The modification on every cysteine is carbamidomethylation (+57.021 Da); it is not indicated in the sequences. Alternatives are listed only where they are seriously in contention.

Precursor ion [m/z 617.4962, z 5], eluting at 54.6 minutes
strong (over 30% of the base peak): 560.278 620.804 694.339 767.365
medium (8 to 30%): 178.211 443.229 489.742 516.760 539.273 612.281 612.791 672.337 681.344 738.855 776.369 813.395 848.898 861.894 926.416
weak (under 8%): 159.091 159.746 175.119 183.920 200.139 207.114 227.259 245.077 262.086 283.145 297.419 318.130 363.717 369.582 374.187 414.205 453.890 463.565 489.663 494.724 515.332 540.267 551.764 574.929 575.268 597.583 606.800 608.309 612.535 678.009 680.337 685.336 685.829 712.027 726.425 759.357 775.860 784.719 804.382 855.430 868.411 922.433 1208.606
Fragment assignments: y1 +R = 175.119, y7 2+ = 443.229, y8 2+ +F = 516.760, y9 2+ +S = 560.278, y11 2+ +EI = 681.344, y12 2+ +D = 738.855, y13 2+ +G = 767.365, y14 2+ +Y = 848.898, y15 2+ +F = 922.433, b8 2+ = 489.742, b9 2+ +V = 539.273, b10 2+ +Y = 620.804, b10 3+ = 414.205, b11 2+ +F = 694.339, b13 2+ +YG = 804.382, b14 2+ +D = 861.894, b14 3+ = 574.929, b15 2+ +E = 926.416, y9-NH3 2+ = 551.764, y10-NH3 2+ = 608.309, y11-H2O 2+ = 672.337, b11-H2O 2+ = 685.336, b11-NH3 2+ = 685.829, DE internal = 245.077, b14 3+ isotope = 575.268
Top candidate: KNRPANHCVYFYGDEISFSCHGIRR
Confidence: confident
Not ruled out: nothing close
PTMs: only the fixed ones; Formula: C134H199N43O38S2; Calculated mass: 3082.4403 Da; Mass error: +1.4 ppm; Residues the ladder does not order: K1-C8, S19-R24

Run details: In terms of species, the sample is from Macaca mulatta. Sample conditions: material: depleted plasma; health: cortical injury of primary motor cortex; time: 14 days after injury (before second infusion). Proteins were digested with trypsin. The mass spectrometer used was Orbitrap Fusion Lumos, with HCD as the fragmentation method.